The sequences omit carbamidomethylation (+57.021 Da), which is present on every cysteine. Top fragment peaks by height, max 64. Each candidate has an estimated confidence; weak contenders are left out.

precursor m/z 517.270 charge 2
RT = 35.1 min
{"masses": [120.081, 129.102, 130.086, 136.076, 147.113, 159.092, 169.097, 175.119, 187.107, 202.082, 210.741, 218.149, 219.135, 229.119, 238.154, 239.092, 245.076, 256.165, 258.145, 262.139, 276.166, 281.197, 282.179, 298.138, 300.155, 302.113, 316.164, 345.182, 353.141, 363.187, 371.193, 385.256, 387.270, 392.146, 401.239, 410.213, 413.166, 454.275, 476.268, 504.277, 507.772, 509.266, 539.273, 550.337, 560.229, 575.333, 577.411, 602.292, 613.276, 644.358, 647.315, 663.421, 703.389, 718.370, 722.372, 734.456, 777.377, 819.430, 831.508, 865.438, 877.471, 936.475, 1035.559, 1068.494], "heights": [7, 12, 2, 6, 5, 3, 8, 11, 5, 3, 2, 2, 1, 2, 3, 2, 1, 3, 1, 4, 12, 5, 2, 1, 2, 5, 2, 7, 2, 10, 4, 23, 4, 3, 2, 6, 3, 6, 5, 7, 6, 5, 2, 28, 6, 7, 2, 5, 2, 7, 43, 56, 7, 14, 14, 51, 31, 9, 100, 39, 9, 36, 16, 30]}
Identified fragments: 175.119 (y1 +R) | 276.166 (y2 +T) | 504.277 (y4 +LD) | 718.370 (y6 +VD) | 865.438 (y7 +F) | 936.475 (y8 +A) | 169.097 (b2 +PA) | 316.164 (b3 +F) | 120.081 (imm. F)
Sequence: PAFVDLDTR, confident, 99%
Modified residues: none | Theoretical neutral mass: 1032.5240 Da | Bonds covered: 6 of 8

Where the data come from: The origin of the sample is Chlamydomonas reinhardtii. Sample details: material: cells, membrane-enriched pellet; treatment: control (UV-B blocked); time: 16 h; medium: High Salt Medium. The protease here was trypsin. Spectra from Q Exactive HF.